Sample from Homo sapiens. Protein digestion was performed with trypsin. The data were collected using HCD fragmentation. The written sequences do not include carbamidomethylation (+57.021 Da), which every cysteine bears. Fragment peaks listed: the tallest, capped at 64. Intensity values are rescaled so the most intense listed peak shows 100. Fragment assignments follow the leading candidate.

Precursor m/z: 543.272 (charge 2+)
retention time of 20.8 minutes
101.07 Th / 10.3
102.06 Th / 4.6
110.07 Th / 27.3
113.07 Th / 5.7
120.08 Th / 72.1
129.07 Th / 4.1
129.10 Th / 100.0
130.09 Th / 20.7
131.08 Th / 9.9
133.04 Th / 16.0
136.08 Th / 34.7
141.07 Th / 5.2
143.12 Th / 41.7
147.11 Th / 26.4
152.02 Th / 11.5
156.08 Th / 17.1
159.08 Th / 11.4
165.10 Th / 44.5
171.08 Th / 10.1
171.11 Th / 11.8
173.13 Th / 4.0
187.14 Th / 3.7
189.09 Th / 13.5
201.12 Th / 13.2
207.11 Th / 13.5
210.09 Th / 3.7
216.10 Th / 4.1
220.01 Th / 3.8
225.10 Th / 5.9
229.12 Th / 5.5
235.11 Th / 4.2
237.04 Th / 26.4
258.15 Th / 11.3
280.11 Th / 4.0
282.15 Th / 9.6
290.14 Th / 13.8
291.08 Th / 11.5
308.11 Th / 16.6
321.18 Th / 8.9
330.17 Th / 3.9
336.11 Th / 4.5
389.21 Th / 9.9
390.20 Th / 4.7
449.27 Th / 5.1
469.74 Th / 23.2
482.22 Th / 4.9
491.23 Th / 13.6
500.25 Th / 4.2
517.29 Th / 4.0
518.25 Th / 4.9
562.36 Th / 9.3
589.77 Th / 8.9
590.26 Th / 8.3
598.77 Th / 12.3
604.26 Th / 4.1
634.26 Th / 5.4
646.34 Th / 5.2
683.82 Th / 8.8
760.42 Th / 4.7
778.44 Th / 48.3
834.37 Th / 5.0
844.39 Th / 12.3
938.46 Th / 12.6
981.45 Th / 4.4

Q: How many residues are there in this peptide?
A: Length: 9 residues.

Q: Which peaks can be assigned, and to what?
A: y_1 (147.11) | y_3 (321.18) | y_4 (449.27) | y_5 (562.36) | y_7 (778.44) | y_8++ (469.74) | b_2 (308.11) | y_1-H2O (129.10) | y_1-NH3 (130.09) | y_7-H2O (760.42) | a_2 (280.11) | int(SEI) (330.17) | imm. E (102.06) | imm. F (120.08) | imm. C(cam) (133.04)

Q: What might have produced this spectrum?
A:
  FCSEIKSSK [0.99]

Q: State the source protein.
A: Selenide, water dikinase 2 (SEPHS2, Q99611), residues 386 to 394.

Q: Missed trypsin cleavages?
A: 1 skipped, after K6.